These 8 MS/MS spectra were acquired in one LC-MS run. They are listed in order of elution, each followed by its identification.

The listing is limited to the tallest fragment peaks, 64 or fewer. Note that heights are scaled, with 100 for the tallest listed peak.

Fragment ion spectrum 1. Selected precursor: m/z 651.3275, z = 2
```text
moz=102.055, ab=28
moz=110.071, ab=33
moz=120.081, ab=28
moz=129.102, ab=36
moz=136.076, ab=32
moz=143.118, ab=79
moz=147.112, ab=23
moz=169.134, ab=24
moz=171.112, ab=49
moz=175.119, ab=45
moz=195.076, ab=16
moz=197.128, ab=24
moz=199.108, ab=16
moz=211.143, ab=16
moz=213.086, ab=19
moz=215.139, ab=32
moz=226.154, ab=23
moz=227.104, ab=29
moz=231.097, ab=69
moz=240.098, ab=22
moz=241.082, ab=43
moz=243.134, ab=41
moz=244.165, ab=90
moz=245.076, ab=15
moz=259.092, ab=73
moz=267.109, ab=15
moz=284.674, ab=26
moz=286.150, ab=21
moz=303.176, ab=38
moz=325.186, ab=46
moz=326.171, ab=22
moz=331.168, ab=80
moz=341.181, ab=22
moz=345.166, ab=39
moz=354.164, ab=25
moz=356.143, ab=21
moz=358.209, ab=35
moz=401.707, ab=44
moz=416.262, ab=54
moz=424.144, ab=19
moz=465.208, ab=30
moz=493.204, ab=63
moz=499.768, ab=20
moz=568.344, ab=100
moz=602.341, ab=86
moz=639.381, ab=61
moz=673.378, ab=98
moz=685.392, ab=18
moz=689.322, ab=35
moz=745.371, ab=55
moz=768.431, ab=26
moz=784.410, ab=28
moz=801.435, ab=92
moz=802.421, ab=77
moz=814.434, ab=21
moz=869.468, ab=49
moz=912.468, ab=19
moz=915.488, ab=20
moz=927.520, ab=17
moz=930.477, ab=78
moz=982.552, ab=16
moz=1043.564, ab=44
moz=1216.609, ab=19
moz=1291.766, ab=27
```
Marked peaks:
m/z 102.06: a1
m/z 175.12: y1
m/z 231.10: a2
m/z 241.08: b2-H2O
m/z 259.09: b2
m/z 286.15: y2-NH3
m/z 303.18: y2
m/z 354.16: b3-H2O
m/z 416.26: y3
m/z 602.34: y4
m/z 673.38: y5
m/z 784.41: y6-NH3
m/z 801.44: y6
m/z 912.47: y7-H2O
m/z 930.48: y7
m/z 1043.56: y8
Proposed peptides:
1) EELEQAWIQR - 0.99
Another precursor seems to contribute: VAPEEHPVLLTEAPLNPK [z=3] - y1 147.11, b2 171.11, y2 244.17, y3 358.21, y5 568.34, y6 639.38, y8 869.47, y9 982.55, y12 1291.77

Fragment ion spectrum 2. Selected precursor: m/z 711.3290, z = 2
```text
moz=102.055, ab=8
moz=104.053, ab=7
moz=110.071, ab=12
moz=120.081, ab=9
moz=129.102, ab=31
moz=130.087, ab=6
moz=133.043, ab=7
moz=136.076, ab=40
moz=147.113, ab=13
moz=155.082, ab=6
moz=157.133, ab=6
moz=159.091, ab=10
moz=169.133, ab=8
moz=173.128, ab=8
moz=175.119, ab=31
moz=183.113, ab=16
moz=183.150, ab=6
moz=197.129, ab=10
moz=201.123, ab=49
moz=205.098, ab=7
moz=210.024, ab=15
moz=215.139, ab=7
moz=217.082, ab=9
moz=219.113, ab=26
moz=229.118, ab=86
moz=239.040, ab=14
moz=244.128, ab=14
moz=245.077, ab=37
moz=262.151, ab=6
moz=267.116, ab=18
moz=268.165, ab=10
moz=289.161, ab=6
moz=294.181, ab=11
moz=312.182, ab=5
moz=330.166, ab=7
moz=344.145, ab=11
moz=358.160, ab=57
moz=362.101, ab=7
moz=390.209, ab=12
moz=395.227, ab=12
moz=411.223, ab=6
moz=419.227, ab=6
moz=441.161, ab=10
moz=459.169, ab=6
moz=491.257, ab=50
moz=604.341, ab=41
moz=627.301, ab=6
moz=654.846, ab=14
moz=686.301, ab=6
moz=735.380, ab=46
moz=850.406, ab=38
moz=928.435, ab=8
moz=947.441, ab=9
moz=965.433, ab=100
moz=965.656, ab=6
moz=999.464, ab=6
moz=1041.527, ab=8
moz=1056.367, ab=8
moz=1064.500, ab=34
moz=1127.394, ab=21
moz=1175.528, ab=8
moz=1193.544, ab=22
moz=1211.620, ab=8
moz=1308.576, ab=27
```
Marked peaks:
m/z 102.06: Imm-E
m/z 104.05: Imm-M
m/z 175.12: y1
m/z 197.13: internal LT-H2O
m/z 201.12: a2
m/z 215.14: internal LT
m/z 217.08: internal DE-CO
m/z 229.12: b2
m/z 245.08: internal DE
m/z 289.16: y2
m/z 330.17: a3
m/z 344.15: internal DEV
m/z 358.16: b3
m/z 362.10: internal DDM
m/z 390.21: y3
m/z 459.17: internal DEVD
m/z 491.26: y4
m/z 604.34: y5
m/z 735.38: y6
m/z 850.41: y7
m/z 965.43: y8
m/z 1064.50: y9
m/z 1175.53: y10-H2O
m/z 1193.54: y10
m/z 1308.58: y11
Proposed peptides:
1) IDEVDDMLTTNR - 0.99

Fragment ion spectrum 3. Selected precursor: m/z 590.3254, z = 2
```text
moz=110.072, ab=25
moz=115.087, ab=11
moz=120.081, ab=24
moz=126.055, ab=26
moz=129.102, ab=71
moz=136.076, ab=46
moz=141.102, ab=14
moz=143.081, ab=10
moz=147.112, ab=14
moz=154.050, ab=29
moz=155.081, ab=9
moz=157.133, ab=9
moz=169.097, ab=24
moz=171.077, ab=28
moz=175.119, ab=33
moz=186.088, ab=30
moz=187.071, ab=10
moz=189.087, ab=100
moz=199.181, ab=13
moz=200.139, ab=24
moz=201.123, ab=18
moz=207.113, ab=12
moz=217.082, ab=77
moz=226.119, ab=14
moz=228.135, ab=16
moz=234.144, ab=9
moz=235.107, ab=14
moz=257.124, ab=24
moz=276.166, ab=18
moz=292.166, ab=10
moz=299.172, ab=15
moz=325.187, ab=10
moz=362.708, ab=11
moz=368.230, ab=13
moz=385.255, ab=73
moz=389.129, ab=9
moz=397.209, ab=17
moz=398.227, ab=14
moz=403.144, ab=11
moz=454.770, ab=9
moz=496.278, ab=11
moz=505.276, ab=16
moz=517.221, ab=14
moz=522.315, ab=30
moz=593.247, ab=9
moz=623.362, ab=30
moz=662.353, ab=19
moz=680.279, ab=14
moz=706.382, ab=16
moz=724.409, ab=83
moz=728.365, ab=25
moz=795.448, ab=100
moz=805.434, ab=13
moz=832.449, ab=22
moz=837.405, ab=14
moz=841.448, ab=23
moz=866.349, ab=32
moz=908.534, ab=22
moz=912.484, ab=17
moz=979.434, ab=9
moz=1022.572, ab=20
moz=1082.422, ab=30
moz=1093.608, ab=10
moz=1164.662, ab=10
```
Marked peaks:
m/z 129.10: y1-H2O
m/z 136.08: Imm-Y
m/z 147.11: y1
m/z 234.14: y2
m/z 397.21: y3
m/z 496.28: y4
m/z 505.28: y9²⁺
m/z 728.37: y6
m/z 841.45: y7
m/z 912.48: y8
Proposed peptides:
1) LGPALTMVYSK - 0.90

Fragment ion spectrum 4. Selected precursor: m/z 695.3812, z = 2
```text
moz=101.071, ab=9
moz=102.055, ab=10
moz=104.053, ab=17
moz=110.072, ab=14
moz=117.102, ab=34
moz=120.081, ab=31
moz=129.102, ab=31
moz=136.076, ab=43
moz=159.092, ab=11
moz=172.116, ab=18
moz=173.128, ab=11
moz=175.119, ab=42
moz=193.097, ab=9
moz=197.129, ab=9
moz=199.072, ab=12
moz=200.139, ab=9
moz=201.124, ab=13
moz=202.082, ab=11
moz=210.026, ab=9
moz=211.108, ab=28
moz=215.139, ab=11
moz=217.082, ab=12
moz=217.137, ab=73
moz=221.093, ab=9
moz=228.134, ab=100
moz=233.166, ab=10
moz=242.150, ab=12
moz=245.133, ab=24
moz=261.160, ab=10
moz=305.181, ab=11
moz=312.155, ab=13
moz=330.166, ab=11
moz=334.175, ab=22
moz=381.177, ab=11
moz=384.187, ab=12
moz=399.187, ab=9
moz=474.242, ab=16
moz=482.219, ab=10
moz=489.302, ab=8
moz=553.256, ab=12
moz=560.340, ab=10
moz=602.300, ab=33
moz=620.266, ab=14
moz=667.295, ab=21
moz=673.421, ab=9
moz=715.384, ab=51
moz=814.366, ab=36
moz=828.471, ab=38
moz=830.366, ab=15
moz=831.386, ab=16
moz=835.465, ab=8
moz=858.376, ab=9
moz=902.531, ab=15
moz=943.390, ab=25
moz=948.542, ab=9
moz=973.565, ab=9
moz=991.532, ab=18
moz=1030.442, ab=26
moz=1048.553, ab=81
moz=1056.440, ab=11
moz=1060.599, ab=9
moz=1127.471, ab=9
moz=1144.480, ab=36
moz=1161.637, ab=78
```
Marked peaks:
m/z 101.07: Imm-Q
m/z 102.06: a1
m/z 129.10: y1-H2O
m/z 199.07: b2-H2O
m/z 217.08: b2
m/z 305.18: y3
m/z 312.16: b3-H2O
m/z 330.17: b3
m/z 399.19: b4-H2O
m/z 489.30: y5
m/z 560.34: y6
m/z 673.42: y7
m/z 902.53: y9
m/z 973.57: y10
m/z 1060.60: y11
Proposed peptides:
1) ESLSATQLAALTGK - 0.90
Another precursor seems to contribute: MLNSEFNAFC[Carbamidomethyl]R [z=2] - y1 175.12, b2 245.13, y3 482.22, y4 553.26, y5 667.30, y6 814.37, y8 1030.44, y9 1144.48

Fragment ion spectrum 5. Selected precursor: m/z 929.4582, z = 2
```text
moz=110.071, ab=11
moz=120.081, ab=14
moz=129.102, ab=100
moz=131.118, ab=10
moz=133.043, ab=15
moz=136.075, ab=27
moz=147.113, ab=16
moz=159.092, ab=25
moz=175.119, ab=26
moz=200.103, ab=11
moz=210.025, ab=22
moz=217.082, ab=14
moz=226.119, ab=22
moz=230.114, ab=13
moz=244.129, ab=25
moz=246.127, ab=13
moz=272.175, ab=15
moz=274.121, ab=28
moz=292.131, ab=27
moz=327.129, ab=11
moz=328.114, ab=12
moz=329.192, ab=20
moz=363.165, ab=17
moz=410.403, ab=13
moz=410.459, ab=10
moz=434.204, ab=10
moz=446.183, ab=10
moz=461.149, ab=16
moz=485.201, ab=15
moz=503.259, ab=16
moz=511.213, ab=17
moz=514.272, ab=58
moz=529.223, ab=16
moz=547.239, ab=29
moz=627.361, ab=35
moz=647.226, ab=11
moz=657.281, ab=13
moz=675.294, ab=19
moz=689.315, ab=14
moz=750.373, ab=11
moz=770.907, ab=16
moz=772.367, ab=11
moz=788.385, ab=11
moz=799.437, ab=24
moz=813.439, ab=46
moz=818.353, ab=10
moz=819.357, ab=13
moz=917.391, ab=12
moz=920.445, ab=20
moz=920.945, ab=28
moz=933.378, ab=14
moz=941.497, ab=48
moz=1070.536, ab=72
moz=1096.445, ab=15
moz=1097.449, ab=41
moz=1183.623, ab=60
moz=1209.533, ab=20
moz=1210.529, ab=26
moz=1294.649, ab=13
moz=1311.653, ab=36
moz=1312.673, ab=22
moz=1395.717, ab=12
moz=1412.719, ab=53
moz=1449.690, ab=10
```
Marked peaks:
m/z 159.09: Imm-W
m/z 175.12: y1
m/z 230.11: internal TQ
m/z 244.13: internal DK
m/z 272.18: y2
m/z 329.19: y3
m/z 446.18: b4
m/z 514.27: y5
m/z 529.22: b5-H2O
m/z 547.24: b5
m/z 627.36: y6
m/z 657.28: b6-H2O
m/z 675.29: b6
m/z 770.91: y13²⁺
m/z 788.39: b7
m/z 813.44: y7
m/z 920.45: prec-H2O²⁺
m/z 920.95: prec-NH3²⁺
m/z 941.50: y8
m/z 1070.54: y9
m/z 1183.62: y10
m/z 1294.65: y11-NH3
m/z 1395.72: y12-NH3
m/z 1412.72: y12
Proposed peptides:
1) DSDKTQLEQWIGQGPR - 0.99

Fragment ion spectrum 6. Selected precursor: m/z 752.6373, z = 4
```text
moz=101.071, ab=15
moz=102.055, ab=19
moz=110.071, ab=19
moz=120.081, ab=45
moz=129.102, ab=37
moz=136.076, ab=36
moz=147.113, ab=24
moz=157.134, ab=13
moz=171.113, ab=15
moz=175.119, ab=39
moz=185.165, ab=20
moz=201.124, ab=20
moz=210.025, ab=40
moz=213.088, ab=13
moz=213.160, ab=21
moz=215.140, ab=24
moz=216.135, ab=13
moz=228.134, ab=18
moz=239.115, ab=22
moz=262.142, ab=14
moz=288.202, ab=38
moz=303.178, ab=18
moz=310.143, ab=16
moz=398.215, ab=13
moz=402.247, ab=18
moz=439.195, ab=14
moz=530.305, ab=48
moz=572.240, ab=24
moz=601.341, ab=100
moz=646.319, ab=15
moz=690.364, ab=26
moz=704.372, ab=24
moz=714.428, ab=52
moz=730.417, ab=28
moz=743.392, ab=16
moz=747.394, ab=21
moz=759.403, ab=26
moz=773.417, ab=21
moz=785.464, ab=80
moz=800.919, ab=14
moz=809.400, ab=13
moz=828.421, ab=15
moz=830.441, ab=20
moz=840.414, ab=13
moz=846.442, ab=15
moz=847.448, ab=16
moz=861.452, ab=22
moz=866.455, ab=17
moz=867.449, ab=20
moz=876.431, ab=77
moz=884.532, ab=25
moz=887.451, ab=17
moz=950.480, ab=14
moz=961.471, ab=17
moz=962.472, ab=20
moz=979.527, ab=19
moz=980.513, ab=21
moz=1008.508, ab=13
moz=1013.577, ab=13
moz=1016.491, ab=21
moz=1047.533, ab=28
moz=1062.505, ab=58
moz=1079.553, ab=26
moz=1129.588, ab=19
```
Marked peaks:
m/z 101.07: Imm-Q
m/z 102.06: Imm-E
m/z 120.08: Imm-F
m/z 175.12: y1
m/z 216.14: b2
m/z 303.18: y2
m/z 402.25: y3
m/z 530.31: y4
m/z 601.34: y5
m/z 714.43: y6
m/z 785.46: y7
m/z 884.53: y8
m/z 1013.58: y9
m/z 1062.51: b19²⁺
Proposed peptides:
1) SKFTSNVDTVQDKIDQSTEVALAQVQR - 0.90

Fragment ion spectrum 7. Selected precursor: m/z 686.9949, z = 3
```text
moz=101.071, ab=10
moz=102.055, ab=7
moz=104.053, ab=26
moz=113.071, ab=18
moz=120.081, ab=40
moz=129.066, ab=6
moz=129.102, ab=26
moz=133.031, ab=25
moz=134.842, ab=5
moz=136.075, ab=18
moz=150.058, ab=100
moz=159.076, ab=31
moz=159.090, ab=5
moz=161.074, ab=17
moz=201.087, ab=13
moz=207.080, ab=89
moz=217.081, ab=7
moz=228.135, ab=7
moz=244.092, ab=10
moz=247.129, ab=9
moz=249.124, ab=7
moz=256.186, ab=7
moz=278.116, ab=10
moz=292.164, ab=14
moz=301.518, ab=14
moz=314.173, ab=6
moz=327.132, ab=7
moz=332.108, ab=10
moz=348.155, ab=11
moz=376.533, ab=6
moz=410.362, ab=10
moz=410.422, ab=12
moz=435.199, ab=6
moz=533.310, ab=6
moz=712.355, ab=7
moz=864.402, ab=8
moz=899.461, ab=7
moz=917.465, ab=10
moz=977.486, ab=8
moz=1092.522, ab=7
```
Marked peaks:
m/z 101.07: Imm-Q
m/z 102.06: Imm-E
m/z 104.05: Imm-M
m/z 120.08: Imm-F
m/z 129.07: internal AG
m/z 136.08: Imm-Y
m/z 150.06: y1
m/z 201.09: internal AE
m/z 207.08: y2
m/z 244.09: internal DQ
m/z 249.12: internal TF
m/z 278.12: y3
m/z 292.16: b2
m/z 314.17: internal AEL
m/z 332.11: internal SDE
m/z 348.16: internal FAE
m/z 533.31: b4
m/z 864.40: b7
m/z 977.49: b8
m/z 1092.52: b9
Proposed peptides:
1) YKQISDELDQTFAELAGM - 0.90

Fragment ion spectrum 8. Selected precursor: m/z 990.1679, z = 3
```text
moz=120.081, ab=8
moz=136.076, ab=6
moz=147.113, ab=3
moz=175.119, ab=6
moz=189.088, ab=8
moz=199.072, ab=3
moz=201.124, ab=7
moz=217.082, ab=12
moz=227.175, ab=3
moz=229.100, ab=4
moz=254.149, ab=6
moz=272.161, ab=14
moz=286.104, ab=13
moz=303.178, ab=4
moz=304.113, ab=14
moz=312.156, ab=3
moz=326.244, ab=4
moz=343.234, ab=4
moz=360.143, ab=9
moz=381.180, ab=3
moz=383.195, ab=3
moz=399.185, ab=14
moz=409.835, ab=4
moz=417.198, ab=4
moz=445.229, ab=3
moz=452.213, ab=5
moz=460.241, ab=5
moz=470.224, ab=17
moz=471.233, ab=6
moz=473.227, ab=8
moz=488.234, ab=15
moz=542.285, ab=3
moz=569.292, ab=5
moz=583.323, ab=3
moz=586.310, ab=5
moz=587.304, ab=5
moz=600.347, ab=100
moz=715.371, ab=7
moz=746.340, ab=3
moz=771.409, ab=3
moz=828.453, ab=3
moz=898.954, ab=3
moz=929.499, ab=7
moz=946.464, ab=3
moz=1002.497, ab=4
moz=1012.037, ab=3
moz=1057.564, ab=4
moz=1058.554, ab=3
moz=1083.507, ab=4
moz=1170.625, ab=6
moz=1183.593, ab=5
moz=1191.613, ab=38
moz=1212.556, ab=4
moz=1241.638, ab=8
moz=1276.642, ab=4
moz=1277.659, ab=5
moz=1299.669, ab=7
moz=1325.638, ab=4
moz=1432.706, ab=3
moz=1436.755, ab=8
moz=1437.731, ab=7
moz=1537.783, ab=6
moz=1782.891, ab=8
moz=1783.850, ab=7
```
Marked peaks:
m/z 175.12: y1
m/z 189.09: a2
m/z 199.07: b2-H2O
m/z 201.12: internal SL
m/z 217.08: b2
m/z 227.18: internal LL
m/z 229.10: internal PM
m/z 254.15: internal SLA-H2O
m/z 272.16: internal SLA
m/z 286.10: b3-H2O
m/z 303.18: y3
m/z 304.11: b3
m/z 360.14: internal PMM
m/z 399.19: b4-H2O
m/z 417.20: b4
m/z 460.24: a5
m/z 470.22: b5-H2O
m/z 473.23: internal PMML
m/z 488.23: b5
m/z 569.29: b6-H2O
m/z 583.32: y6-NH3
m/z 586.31: internal PMMLL
m/z 587.30: b6
m/z 600.35: y6
m/z 715.37: y7
m/z 746.34: internal PMMLLC[Carbamidomethyl]
m/z 828.45: y8
m/z 898.95: y16²⁺
m/z 929.50: y9
m/z 1012.04: y18²⁺
m/z 1057.56: y10
m/z 1191.61: y21²⁺
m/z 1276.64: y23²⁺
m/z 1299.67: y12
m/z 1432.71: y26-NH3²⁺
m/z 1436.76: y13
m/z 1537.78: y14
Proposed peptides:
1) SESLAVPMMLLC[Carbamidomethyl]VTHELQTLDPSLGAR - 0.99

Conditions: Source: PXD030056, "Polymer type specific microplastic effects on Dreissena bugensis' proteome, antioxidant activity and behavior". Source organism: Dreissena rostriformis bugensis. The sample: material: digestive gland. Digestion was done with trypsin. Instrument used: Q Exactive HF-X.